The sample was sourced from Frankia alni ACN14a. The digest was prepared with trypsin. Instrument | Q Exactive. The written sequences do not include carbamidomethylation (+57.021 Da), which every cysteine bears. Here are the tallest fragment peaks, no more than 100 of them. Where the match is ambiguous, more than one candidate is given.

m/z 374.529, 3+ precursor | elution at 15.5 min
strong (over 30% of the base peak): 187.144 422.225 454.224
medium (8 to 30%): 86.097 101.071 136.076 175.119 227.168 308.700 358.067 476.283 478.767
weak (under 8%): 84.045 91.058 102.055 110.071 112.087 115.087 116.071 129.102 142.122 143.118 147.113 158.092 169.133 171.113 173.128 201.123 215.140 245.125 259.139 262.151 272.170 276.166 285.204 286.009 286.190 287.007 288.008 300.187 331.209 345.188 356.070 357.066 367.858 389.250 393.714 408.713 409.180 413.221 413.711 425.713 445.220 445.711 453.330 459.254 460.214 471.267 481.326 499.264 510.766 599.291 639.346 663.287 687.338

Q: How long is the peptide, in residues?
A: Residues: 10.

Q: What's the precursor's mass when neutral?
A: The m/z less the proton mass (1.00728), all multiplied by 3, is 1120.565 Da.

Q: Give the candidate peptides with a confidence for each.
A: TLGGIRDM(ox)SR, 99%

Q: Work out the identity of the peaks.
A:
y1	175.119
y2	262.151
y7²⁺	425.713
y8²⁺	454.224
y9²⁺	510.766
b2	215.140
y1-NH3	158.092
y2-NH3	245.125
y3-CH4SO	345.188
y4-CH4SO	460.214
y5-NH3	663.287
y7-CH4SO²⁺	393.714
y8-CH4SO²⁺	422.225
y8-H2O²⁺	445.220
y8-NH3²⁺	445.711
y9-CH4SO²⁺	478.767
a2	187.144
Imm-L/I	86.097
Imm-R-NH3	112.087
Looks chimeric with: RKPVYSLTR [z=3] - y2 276.166, b2 285.204, y3 389.250, y4 476.283, b4 481.326, y5 639.346